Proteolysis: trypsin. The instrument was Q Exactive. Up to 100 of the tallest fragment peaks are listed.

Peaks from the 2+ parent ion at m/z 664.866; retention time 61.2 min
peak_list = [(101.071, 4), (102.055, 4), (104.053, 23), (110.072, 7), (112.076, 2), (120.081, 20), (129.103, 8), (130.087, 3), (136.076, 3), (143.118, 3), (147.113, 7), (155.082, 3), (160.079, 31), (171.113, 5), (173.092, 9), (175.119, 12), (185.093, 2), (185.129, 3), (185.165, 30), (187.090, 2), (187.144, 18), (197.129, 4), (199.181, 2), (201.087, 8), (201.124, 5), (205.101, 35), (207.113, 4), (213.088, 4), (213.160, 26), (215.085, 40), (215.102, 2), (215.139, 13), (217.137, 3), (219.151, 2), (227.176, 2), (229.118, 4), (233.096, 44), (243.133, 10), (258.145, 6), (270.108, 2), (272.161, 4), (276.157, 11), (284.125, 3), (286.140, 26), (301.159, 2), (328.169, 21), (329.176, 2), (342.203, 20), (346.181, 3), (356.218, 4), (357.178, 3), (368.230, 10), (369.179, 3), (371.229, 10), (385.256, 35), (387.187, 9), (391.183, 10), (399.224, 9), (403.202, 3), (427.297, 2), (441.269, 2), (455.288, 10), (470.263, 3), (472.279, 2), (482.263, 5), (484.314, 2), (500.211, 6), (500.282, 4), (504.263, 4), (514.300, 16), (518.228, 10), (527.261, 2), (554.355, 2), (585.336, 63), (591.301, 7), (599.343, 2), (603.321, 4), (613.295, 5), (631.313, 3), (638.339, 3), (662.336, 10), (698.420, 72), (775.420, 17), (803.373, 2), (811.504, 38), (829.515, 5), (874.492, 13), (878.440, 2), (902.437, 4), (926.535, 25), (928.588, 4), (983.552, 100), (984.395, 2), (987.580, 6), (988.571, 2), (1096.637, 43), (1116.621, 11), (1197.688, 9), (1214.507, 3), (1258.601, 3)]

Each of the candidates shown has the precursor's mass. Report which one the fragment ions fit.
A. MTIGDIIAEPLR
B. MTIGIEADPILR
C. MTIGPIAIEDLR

Which one? A, MTIGDIIAEPLR.

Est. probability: 99%
Labelled peaks: 102.055 -> immonium E | 104.053 -> immonium M | 143.118 -> internal IG-CO | 171.113 -> internal IG | 173.092 -> internal AE-CO | 175.119 -> y1 | 185.129 -> internal IA | 187.144 -> internal TI-CO | 197.129 -> internal TI-H2O | 199.181 -> internal II-CO | 201.087 -> internal AE | 201.124 -> internal DI-CO | 205.101 -> a2 | 215.085 -> b2-H2O | 215.139 -> internal TI | 227.176 -> internal II | 229.118 -> internal DI | 233.096 -> b2 | 272.161 -> internal TIG | 286.140 -> internal IGD | 328.169 -> b3-H2O | 329.176 -> b3-H2O isotope | 342.203 -> internal DII | 346.181 -> b3 | 368.230 -> y3-NH3 | 385.256 -> y3 | 387.187 -> internal TIGD | 399.224 -> internal IGDI | 403.202 -> b4 | 514.300 -> y4 | 518.228 -> b5 | 585.336 -> y5 | 599.343 -> y11^2 | 603.321 -> a6 | 631.313 -> b6 | 698.420 -> y6 | 811.504 -> y7 | 926.535 -> y8 | 983.552 -> y9 | 1096.637 -> y10 | 1197.688 -> y11